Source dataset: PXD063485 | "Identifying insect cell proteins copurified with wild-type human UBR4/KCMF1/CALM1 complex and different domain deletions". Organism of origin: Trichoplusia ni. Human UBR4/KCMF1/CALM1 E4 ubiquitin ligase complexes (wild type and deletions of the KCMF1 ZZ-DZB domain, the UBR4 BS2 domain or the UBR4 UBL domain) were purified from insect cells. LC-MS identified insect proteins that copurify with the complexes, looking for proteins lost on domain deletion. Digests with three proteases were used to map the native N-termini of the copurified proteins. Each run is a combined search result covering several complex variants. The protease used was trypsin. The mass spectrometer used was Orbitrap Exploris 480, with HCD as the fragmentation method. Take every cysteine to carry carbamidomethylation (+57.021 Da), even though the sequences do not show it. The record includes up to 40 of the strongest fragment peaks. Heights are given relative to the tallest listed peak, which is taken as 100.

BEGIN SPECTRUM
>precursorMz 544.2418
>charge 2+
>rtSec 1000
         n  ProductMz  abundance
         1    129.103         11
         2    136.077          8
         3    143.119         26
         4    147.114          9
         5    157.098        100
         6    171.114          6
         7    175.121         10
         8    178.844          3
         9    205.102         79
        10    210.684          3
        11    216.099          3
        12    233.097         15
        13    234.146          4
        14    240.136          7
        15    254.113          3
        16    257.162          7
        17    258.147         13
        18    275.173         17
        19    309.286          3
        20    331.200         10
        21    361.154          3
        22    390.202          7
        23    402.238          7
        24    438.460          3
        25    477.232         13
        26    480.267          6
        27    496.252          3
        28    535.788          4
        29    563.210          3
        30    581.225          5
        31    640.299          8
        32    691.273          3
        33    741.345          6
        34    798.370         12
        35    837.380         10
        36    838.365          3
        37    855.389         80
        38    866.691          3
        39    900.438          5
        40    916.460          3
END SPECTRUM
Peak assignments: 147.114 (y1) | 275.173 (y2) | 390.202 (y3) | 477.232 (y4) | 640.299 (y5) | 741.345 (y6) | 798.370 (y7) | 855.389 (y8) | 233.097 (b2) | 129.103 (y1-H2O) | 257.162 (y2-H2O) | 258.147 (y2-NH3) | 837.380 (y8-H2O) | 838.365 (y8-NH3) | 205.102 (a2) | 216.099 (int GGT) | 136.077 (imm. Y)
Possible identities:
* TMGGTYSDQK	very high
Intensity explained: 58%
Cleavages seen: 8 of 9
From protein: ubiquitinyl hydrolase 1 (LOC113492721, A0A7E5VD15)
Position in protein: 1677-1686
Precursor neutral mass: 1086.469 Da
Order not fixed by the main ion series: T1-M2